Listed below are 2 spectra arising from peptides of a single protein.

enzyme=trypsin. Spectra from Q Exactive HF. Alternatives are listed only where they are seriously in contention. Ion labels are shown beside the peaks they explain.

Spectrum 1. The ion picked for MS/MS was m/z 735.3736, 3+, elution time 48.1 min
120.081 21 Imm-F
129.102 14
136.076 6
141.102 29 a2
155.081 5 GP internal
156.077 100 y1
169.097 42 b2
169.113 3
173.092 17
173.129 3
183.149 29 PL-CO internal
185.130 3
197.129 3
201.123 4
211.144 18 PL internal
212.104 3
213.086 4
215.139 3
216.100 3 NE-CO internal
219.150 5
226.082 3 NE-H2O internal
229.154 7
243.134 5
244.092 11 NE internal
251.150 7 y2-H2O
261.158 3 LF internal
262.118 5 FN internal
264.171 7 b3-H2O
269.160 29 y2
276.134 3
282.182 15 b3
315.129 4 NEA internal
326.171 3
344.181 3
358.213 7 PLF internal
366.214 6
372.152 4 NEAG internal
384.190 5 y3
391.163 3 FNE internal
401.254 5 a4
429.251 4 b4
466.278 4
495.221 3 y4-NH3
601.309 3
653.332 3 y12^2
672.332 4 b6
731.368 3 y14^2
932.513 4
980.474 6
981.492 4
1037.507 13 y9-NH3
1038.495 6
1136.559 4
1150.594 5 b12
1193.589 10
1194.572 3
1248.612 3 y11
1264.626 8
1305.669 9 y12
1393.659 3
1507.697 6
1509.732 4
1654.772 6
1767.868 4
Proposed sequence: APLFNEAGVGPPARESVQDLH
Match probability: 99%

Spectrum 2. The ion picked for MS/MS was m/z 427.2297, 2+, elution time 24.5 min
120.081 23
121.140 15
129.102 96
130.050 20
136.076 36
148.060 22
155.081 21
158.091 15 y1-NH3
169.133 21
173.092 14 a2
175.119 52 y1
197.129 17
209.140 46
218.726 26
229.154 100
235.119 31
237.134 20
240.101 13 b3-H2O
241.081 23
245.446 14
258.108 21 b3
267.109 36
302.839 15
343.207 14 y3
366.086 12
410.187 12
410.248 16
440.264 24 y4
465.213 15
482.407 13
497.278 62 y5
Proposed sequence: EAGVGPPAR
Match probability: 99%

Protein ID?
Hydrophobic surface binding protein A (NFIA_004090, A1DK14, Neosartorya fischeri).

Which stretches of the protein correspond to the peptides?
APLFNEAGVGPPARESVQDLH (111-131), EAGVGPPAR (116-124).

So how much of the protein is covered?
The covered part amounts to 21 of 172 residues (12%).